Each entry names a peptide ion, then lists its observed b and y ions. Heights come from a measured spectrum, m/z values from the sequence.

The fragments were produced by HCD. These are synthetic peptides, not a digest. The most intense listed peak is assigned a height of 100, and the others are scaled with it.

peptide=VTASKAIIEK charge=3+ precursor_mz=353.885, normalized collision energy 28
147.113 71 y1
201.123 25 b2
276.155 48 y2
351.231 26 y6^2+
389.239 54 y3
394.747 73 y7^2+
430.266 86 y8^2+
480.790 100 y9^2+
502.324 32 y4
558.325 3 b6
573.361 97 y5
671.409 2 b7
701.456 31 y6
788.488 69 y7
859.525 7 y8

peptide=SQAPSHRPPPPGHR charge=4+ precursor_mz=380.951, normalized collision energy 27
156.593 2 y2^2+
175.119 16 y1
216.098 45 b2
233.630 3 y4^2+
287.135 8 b3
287.816 12 b8^3+
312.178 5 y2
320.167 2 b9^3+
330.682 7 y6^2+
350.862 10 y9^3+
369.199 26 y3
379.209 12 y7^2+
379.872 7 y10^3+
382.694 3 b7^2+
412.223 100 y11^3+
431.220 12 b8^2+
435.902 43 y12^3+
457.259 11 y8^2+
466.252 94 y4
479.746 6 b9^2+
525.789 33 y9^2+
528.273 2 b10^2+
563.305 17 y5
569.305 91 y10^2+
617.831 37 y11^2+
660.358 5 y6
757.410 13 y7

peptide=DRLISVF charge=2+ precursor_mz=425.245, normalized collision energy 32
166.086 100 y1
265.155 4 y2
272.135 8 b2
385.219 9 b3
498.303 15 b4
585.336 78 b5
684.404 30 b6

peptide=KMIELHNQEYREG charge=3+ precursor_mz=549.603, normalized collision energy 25
260.143 4 b2
361.183 2 y3
373.227 2 b3
376.710 11 b6^2+
433.731 11 b7^2+
448.199 7 y7^2+
497.761 9 b8^2+
502.269 7 b4
516.728 13 y8^2+
524.246 13 y4
562.282 9 b9^2+
573.270 28 y9^2+
615.353 4 b5
637.792 17 y10^2+
653.289 11 y5
694.334 65 y11^2+
752.412 7 b6
759.854 100 y12^2+
781.348 9 y6
895.390 13 y7
1032.449 2 y8

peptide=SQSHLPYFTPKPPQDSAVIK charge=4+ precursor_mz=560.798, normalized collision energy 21
147.113 1 y1
216.098 5 b2
325.666 3 b6^2+
393.896 11 y11^3+
407.198 9 b7^2+
427.578 11 y12^3+
440.189 2 b4
476.601 3 y13^3+
477.766 14 y9^2+
480.732 15 b8^2+
517.334 2 y5
531.256 28 b9^2+
536.944 1 b14^3+
541.814 4 y10^2+
553.273 10 b5
563.307 12 y15^3+
590.340 100 y11^2+
632.361 8 y6
640.864 48 y12^2+
650.326 2 b6
675.698 18 y18^3+
714.398 29 y13^2+
795.930 4 y14^2+
813.389 15 b7
844.456 4 y15^2+
954.525 9 y9
960.457 9 b8
1061.505 2 b9

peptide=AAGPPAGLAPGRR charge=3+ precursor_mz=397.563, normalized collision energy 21
143.081 12 b2
175.119 1 y1
200.103 3 b3
363.722 2 y7^2+
399.241 3 y8^2+
447.767 47 y9^2+
496.293 18 y10^2+
524.804 100 y11^2+
560.323 17 y12^2+

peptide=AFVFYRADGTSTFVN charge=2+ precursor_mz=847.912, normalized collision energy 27
133.061 18 y1
219.113 100 b2
232.129 42 y2
318.181 58 b3
379.198 16 y3
465.250 13 b4
480.245 5 y4
564.777 32 b10^2+
567.277 5 y5
608.293 5 b11^2+
615.791 3 y11^2+
628.313 20 b5
658.817 22 b12^2+
732.351 11 b13^2+
781.886 4 b14^2+
784.414 20 b6
855.451 18 b7
970.478 44 b8
1027.500 19 b9
1067.512 10 y10
1128.547 52 b10
1215.579 34 b11
1230.575 13 y11
1316.627 91 b12
1377.643 18 y12
1463.695 89 b13
1476.712 6 y13
1562.764 5 b14

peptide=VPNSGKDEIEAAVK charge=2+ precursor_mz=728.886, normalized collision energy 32
147.113 18 y1
197.128 8 b2
246.181 13 y2
311.171 3 b3
317.218 6 y3
388.255 9 y4
398.203 3 b4
455.225 1 b5
517.298 4 y5
535.262 2 b10^2+
570.780 8 b11^2+
573.804 4 y11^2+
583.320 3 b6
606.299 10 b12^2+
630.382 3 y6
630.825 14 y12^2+
655.833 2 b13^2+
679.352 100 y13^2+
698.347 2 b7
759.425 4 y7
827.389 2 b8
874.452 9 y8
940.473 2 b9
1002.547 3 y9
1059.568 7 y10
1069.516 4 b10
1140.553 2 b11
1146.600 9 y11
1211.590 9 b12
1260.643 10 y12
1310.659 4 b13
1357.696 2 y13

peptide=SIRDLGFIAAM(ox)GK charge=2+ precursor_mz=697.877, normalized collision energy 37
147.113 31 y1
201.123 10 b2
204.134 84 y2
351.170 31 y3
357.224 11 b3
395.216 8 b7^2+
422.207 14 y4
451.758 14 b8^2+
472.251 16 b4
487.277 8 b9^2+
493.244 12 y5
585.336 4 b5
606.328 3 y6
642.357 14 b6
789.425 100 b7
902.509 53 b8
973.547 63 b9
1044.584 61 b10
1191.619 3 b11

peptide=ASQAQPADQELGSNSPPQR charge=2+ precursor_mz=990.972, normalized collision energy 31
159.076 2 b2
175.119 5 y1
287.135 31 b3
358.172 57 b4
400.230 9 y3
486.231 30 b5
497.283 47 y4
583.283 2 b6
584.315 14 y5
654.321 9 b7
698.358 6 y6
748.360 41 y14^2+
769.348 2 b8
785.390 11 y7
812.390 4 y15^2+
842.411 37 y8
897.406 2 b9
955.496 23 y9
1026.449 3 b10
1084.538 12 y10
1139.533 2 b11
1196.554 2 b12
1212.597 16 y11
1327.624 11 y12
1398.661 6 y13
1495.714 100 y14
1623.772 3 y15
1694.809 2 y16

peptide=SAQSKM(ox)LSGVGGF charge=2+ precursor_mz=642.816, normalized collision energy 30
159.076 10 b2
166.086 100 y1
223.108 35 y2
280.129 30 y3
287.135 7 b3
374.167 3 b4
379.198 11 y4
436.219 5 y5
453.721 6 b9^2+
503.255 4 b10^2+
523.251 8 y6
560.277 3 b12^2+
563.782 2 y11^2+
649.297 6 b6
762.381 10 b7
849.413 11 b8
906.435 13 b9
998.498 11 y10
1005.503 18 b10
1062.525 4 b11

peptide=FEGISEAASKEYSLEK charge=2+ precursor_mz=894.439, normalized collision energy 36
147.113 14 y1
276.155 12 y2
277.118 63 b2
334.140 100 b3
389.239 6 y3
447.224 3 b4
476.271 15 y4
563.293 4 y10^2+
639.335 19 y5
671.330 7 y12^2+
727.872 1 y13^2+
756.383 7 y14^2+
768.377 17 y6
821.386 3 b15^2+
896.472 10 y7
983.504 22 y8
1054.542 22 y9
1125.579 21 y10
1149.542 1 b11
1254.621 10 y11
1341.653 25 y12
1511.759 5 y14
1512.722 2 b14